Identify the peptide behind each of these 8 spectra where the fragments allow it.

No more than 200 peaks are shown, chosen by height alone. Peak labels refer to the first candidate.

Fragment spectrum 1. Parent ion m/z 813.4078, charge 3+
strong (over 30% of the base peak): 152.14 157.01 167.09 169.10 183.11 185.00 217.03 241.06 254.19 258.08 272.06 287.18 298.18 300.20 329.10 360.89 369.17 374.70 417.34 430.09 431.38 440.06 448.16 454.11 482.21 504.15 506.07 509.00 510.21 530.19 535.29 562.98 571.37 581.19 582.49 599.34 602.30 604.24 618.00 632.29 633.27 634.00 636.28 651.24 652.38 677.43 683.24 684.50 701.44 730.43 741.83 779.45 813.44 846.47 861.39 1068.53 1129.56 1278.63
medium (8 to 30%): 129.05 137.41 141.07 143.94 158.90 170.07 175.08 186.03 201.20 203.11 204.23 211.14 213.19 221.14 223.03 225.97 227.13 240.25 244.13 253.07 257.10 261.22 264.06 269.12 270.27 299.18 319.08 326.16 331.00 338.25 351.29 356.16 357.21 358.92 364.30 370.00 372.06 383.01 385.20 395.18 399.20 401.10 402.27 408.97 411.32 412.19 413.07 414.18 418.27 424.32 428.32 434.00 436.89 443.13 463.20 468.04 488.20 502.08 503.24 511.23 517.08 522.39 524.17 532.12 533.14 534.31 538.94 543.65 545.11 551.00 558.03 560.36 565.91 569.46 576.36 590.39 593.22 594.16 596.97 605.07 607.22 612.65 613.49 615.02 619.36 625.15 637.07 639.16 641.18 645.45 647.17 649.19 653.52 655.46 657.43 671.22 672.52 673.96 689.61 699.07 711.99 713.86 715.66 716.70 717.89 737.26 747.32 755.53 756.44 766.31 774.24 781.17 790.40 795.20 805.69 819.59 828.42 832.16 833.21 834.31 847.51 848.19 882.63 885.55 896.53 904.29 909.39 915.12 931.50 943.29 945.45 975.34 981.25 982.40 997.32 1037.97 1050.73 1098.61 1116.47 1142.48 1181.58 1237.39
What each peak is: 204.23 [y2] | 258.08 [b2] | 351.29 [y3] | 412.19 [b4] | 448.16 [y4] | 535.29 [y5] | 581.19 [b11++] | 582.49 [b6] | 632.29 [y6] | 683.24 [y13++] | 779.45 [y7] | 846.47 [b8] | 847.51 [b8 13C] | 1068.53 [y10] | 1181.58 [y11] | 1278.63 [y12]
Matches:
#1 TRPGAVS[+79.9663]PLNSPLSTTFPSPFGK [very likely]
#2 TRPGAVSPLNS[+79.9663]PLSTTFPSPFGK [long shot]
Elemental formula: C107H169N28O35P; Error: -1.1 ppm; Protein match: Triple functional domain protein (Trio, Q0KL02); Protein's organism: Mus musculus; Order not shown by the fragments: T1-R2, P3-G4, A5-V6, S7-P8, L9-N10, S14-T16, G22-K23

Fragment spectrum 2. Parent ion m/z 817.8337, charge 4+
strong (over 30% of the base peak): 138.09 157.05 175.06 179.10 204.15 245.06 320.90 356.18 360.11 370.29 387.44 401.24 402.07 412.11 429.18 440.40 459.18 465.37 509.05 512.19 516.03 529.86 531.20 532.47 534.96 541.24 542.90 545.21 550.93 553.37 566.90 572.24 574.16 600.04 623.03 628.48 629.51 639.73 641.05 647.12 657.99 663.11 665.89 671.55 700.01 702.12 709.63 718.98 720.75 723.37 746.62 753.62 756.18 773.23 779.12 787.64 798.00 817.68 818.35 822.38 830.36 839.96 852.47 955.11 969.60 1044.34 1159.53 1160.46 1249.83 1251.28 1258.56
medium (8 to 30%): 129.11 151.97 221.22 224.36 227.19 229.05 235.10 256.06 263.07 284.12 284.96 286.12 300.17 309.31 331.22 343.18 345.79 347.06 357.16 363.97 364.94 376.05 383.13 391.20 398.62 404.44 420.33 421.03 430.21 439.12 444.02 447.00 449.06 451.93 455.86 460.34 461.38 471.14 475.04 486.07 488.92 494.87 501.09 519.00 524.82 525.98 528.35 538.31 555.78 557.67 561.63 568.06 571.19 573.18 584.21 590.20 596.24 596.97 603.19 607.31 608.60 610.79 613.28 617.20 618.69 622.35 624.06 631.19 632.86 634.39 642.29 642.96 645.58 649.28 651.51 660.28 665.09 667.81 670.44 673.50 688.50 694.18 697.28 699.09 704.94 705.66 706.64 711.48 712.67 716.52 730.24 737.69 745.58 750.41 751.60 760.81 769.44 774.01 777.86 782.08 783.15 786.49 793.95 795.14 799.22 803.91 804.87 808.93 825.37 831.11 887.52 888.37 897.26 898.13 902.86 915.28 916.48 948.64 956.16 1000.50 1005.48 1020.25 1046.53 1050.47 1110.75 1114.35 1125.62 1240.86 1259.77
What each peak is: 129.11 [a1] | 157.05 [y1-H2O] | 175.06 [y1] | 286.12 [b2] | 383.13 [b3-H2O] | 459.18 [y4] | 460.34 [y4 13C] | 566.90 [b9++] | 572.24 [y5] | 573.18 [y5 13C] | 773.23 [b6] | 786.49 [y7] | 803.91 [b13++] | 1005.48 [b16++] | 1044.34 [y9] | 1114.35 [b9-H2O] | 1159.53 [y10] | 1160.46 [y10 13C] | 1258.56 [y11]
Matches:
#1 REDKEDEDDEDDDVS[+79.9663]HVDEEDVLGVQR isolated at M+1 [near certain]
Elemental formula: C126H196N37O63P; Protein match: Peroxisomal membrane protein PEX14 (Pex14, Q9R0A0); Protein's organism: Mus musculus; Order not shown by the fragments: R1-E2, D3-D6, E7-D9, E10-D13, V14-H16, D21-V22, G24-Q26

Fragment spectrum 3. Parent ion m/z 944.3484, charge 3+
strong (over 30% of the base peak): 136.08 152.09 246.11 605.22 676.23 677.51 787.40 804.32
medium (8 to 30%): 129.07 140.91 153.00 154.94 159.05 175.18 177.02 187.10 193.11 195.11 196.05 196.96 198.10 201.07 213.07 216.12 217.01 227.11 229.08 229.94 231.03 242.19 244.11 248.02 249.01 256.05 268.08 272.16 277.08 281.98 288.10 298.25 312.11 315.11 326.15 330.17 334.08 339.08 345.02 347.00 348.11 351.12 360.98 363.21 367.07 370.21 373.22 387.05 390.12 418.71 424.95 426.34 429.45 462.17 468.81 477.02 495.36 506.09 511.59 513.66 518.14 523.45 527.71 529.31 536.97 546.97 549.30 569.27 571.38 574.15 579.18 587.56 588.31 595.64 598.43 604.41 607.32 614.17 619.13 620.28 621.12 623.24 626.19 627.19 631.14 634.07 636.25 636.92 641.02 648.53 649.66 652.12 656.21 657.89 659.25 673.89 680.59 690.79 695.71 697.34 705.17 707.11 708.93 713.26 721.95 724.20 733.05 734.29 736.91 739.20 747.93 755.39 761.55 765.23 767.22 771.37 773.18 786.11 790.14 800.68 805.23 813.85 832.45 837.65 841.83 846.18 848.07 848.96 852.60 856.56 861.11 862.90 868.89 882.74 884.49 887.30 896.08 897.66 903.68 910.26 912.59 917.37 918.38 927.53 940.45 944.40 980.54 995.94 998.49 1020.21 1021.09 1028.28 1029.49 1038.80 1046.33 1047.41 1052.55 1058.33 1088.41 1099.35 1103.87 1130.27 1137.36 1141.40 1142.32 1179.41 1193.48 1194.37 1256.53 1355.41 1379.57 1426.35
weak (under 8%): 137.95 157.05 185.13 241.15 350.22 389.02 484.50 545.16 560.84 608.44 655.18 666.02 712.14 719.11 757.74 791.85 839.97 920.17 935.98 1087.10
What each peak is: 157.05 [y1-H2O] | 159.05 [b2] | 229.08 [y2-NH3] | 246.11 [y2] | 605.22 [y5] | 659.25 [y6-NH3] | 676.23 [y6] | 677.51 [b13-H3PO4++] | 747.93 [y13++] | 755.39 [b14++ or b8-H3PO4] | 804.32 [y7] | 805.23 [y7 13C] | 839.97 [y15-H2O++] | 917.37 [y8] | 918.38 [y8 13C] | 1020.21 [b9] | 1047.41 [y18++] | 1193.48 [y10] | 1194.37 [y10 13C] | 1379.57 [y12]
Matches:
#1 TGAS[+79.9663]QGRDS[+79.9663]DSDDGEFEIQAEDDAR [toss-up]
#2 TGAS[+79.9663]QGRDSDS[+79.9663]DDGEFEIQAEDDAR [long shot]
#3 TGASQGRDS[+79.9663]DS[+79.9663]DDGEFEIQAEDDAR [long shot]
Protein match: ATP-dependent RNA helicase DDX54 (Ddx54, Q8K4L0); Protein's organism: Mus musculus

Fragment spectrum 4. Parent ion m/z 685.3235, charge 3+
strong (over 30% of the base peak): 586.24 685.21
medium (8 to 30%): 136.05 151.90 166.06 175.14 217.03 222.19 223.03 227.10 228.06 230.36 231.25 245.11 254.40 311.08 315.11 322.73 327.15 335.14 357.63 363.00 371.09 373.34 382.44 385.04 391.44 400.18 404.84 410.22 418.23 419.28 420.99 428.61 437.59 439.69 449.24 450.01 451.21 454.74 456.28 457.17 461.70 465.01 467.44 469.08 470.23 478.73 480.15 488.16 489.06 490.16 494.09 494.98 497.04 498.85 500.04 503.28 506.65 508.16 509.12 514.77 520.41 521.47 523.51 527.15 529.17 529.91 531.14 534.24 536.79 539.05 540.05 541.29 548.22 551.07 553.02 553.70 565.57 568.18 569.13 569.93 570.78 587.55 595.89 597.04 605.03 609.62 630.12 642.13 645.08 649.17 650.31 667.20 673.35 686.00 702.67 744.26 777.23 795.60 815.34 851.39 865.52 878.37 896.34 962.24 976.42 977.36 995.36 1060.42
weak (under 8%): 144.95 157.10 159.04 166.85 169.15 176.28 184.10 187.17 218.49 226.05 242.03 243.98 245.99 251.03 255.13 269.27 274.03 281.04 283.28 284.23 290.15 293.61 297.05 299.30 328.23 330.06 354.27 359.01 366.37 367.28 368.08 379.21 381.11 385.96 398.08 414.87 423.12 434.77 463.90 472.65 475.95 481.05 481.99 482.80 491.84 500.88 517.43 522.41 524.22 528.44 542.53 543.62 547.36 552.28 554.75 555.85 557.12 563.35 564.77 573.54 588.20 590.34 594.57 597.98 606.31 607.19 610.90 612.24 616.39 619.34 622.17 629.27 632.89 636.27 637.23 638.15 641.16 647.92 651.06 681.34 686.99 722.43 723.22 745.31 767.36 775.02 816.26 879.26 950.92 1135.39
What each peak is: 175.14 [y1] | 290.15 [y2] | 418.23 [y4] | 489.06 [y5] | 586.24 [y6] | 667.20 [b5] | 673.35 [y7] | 744.26 [y8] | 745.31 [y8 13C] | 767.36 [y15++] | 815.34 [y9] | 816.26 [y9 13C]
Matches:
#1 RPVS[+79.9663]FPETPFAASPAGADR isolated at M+1 [very likely]
#2 RPVSFPET[+79.9663]PFAASPAGADR isolated at M+1 [long shot]
Elemental formula: C88H134N25O30P; Protein match: Signal-induced proliferation-associated 1-like protein 3 (Sipa1l3, G3X9J0); Protein's organism: Mus musculus; Order not shown by the fragments: R1-S4, P6-F10, G16-A17

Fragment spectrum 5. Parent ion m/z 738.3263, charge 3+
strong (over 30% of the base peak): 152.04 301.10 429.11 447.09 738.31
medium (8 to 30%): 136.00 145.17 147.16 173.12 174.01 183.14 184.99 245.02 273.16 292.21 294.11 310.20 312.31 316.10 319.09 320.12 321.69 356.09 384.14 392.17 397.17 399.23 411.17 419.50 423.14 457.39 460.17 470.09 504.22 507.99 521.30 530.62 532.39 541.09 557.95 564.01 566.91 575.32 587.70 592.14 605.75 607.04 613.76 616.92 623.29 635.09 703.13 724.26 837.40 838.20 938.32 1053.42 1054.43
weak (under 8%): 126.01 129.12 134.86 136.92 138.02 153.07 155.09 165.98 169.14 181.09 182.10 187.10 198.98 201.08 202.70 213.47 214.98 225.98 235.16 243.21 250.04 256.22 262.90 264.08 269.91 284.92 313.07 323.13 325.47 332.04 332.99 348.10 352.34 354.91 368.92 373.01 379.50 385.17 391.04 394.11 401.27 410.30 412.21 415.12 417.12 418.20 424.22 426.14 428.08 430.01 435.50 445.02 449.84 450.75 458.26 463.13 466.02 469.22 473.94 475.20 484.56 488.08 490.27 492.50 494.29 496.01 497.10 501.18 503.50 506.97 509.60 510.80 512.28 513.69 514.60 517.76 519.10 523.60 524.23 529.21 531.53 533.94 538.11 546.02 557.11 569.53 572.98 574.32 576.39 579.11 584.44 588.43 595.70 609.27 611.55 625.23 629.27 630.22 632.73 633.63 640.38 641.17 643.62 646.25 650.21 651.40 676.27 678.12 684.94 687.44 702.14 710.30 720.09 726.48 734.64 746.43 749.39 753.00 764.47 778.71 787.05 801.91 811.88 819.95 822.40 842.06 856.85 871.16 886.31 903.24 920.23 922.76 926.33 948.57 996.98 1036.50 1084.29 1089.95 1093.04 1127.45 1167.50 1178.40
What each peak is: nothing assigned
Matches: unknown

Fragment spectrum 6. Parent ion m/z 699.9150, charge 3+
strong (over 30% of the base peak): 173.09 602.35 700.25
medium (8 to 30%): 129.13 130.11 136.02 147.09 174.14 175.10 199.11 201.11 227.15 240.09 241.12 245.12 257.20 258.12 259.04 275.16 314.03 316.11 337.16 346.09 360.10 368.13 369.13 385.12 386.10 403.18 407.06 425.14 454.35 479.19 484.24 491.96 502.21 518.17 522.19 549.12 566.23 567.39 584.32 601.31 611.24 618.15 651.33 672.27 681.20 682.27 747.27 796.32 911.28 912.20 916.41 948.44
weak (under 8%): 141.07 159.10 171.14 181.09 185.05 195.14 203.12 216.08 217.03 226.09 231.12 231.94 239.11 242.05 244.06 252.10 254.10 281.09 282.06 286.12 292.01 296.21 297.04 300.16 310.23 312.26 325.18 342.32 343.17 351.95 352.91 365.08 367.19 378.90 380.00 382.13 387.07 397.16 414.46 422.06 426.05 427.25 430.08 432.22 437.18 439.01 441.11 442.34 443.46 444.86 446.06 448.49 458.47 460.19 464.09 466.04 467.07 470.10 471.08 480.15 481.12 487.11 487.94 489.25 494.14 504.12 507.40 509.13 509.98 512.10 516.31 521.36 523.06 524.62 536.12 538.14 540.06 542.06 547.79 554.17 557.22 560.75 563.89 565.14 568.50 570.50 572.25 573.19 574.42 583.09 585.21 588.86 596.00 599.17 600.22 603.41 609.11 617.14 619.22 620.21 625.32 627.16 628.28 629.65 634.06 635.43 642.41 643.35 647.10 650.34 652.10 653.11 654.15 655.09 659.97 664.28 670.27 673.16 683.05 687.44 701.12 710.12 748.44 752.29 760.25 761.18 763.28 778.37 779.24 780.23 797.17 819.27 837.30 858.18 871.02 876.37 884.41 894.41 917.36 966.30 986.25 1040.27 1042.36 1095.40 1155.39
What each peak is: 136.02 [imm Y] | 147.09 [y1] | 173.09 [a2] | 201.11 [b2] | 258.12 [y2-NH3] | 275.16 [y2] | 316.11 [b3] | 385.12 [b4-H2O or y3-H2O] | 403.18 [y3 or b4] | 518.17 [b5] | 566.23 [y4] | 602.35 [b11-H3PO4++] | 681.20 [y5] | 796.32 [y6] | 797.17 [y6 13C] | 911.28 [y7] | 1155.39 [y9]
Matches:
#1 SLDSDES[+79.9663]EDEDDDYQQK [very likely]
#2 SLDS[+79.9663]DESEDEDDDYQQK [long shot]
Elemental formula: C79H117N20O45P; Error: +0.6 ppm; Protein match: 28 kDa heat- and acid-stable phosphoprotein (Pdap1, Q3UHX2); Protein's organism: Mus musculus; Order not shown by the fragments: S1-L2, S4-D5, E6-E8, D9-E10, Y14-Q15

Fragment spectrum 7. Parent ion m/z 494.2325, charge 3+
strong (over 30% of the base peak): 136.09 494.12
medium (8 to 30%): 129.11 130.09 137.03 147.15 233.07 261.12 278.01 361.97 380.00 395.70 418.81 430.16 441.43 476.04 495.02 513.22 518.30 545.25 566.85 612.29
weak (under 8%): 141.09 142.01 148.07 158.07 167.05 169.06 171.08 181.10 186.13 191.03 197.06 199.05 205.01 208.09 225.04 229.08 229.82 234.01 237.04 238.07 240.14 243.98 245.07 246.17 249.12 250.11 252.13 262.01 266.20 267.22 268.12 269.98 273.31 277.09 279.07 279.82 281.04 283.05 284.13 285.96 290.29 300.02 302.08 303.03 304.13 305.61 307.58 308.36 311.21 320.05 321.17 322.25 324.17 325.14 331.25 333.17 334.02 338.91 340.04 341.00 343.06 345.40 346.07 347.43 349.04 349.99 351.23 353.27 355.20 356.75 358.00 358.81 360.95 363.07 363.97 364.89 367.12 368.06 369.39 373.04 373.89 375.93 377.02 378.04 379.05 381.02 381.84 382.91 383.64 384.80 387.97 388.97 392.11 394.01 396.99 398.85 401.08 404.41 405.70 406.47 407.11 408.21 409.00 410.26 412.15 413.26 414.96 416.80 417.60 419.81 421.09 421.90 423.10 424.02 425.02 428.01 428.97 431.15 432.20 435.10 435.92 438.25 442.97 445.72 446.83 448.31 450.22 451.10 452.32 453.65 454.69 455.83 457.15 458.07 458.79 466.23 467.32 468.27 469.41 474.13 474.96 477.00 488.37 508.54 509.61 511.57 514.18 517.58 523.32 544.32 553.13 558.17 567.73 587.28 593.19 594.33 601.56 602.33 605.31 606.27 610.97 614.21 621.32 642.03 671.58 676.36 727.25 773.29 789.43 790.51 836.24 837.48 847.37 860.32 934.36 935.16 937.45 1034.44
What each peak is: 129.11 [y1-H2O] | 136.09 [imm Y] | 147.15 [y1] | 261.12 [b2-NH3] | 278.01 [b2] | 333.17 [y3] | 349.04 [b3] | 418.81 [y8-H3PO4++] | 430.16 [y4] | 431.15 [y4 13C] | 513.22 [y5-H3PO4] | 514.18 [y5-H3PO4 13C] | 518.30 [y9++] | 566.85 [y10++] | 612.29 [y6-H3PO4] | 847.37 [y7] | 934.36 [y8]
Matches:
#1 YNAPTSHVT[+79.9663]PSVK [likely]
#2 YNAPTS[+79.9663]HVTPSVK [long shot]
Protein match: C-Jun-amino-terminal kinase-interacting protein 4 (Spag9, Q58A65); Protein's organism: Mus musculus

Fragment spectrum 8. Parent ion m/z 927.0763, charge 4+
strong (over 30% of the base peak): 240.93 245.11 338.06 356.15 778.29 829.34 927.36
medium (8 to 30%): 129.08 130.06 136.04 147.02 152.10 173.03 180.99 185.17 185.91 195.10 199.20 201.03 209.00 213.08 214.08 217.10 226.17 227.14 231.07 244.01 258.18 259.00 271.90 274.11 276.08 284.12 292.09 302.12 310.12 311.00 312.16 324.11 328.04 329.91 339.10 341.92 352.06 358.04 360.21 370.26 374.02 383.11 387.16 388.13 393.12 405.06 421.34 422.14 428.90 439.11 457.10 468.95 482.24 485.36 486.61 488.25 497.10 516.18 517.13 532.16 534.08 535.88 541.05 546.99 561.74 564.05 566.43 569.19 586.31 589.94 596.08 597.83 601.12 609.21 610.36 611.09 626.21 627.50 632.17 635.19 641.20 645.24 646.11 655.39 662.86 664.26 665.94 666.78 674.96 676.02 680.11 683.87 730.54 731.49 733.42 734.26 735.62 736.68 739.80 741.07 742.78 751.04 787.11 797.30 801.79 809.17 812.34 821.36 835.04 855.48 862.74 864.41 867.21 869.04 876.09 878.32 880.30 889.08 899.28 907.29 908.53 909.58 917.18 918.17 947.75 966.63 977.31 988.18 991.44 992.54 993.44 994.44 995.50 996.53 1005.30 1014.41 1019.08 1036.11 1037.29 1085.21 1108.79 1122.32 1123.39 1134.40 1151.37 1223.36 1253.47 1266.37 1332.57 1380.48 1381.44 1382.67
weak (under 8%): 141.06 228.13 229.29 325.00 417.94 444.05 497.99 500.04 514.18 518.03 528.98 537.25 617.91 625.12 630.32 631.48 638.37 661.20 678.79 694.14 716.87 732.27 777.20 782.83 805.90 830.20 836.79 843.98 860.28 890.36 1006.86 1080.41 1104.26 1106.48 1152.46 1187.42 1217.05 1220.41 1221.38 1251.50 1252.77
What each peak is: 147.02 [y1] | 227.14 [b2] | 276.08 [y2] | 328.04 [a3] | 338.06 [b3-H2O] | 356.15 [b3] | 405.06 [y3] | 534.08 [y4] | 641.20 [b6] | 778.29 [y6] | 907.29 [y7] | 1151.37 [y9] | 1221.38 [b11-H3PO4] | 1266.37 [y10] | 1381.44 [y11]
Matches:
#1 EPEMPGPREES[+79.9663]EEEEEDDEDDDEEDEEEEK isolated at M+1 [near certain]
Elemental formula: C141H207N34O79PS; Protein match: Protein DEK (Dek, Q7TNV0); Protein's organism: Mus musculus; Order not shown by the fragments: E1-P2, M4-G6, P7-E19, D22-E23, D25-E26

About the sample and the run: The sample was obtained from Mus musculus. Instrument of acquisition: Orbitrap Fusion Lumos. Expect fragment mass errors of up to 0.5 m/z.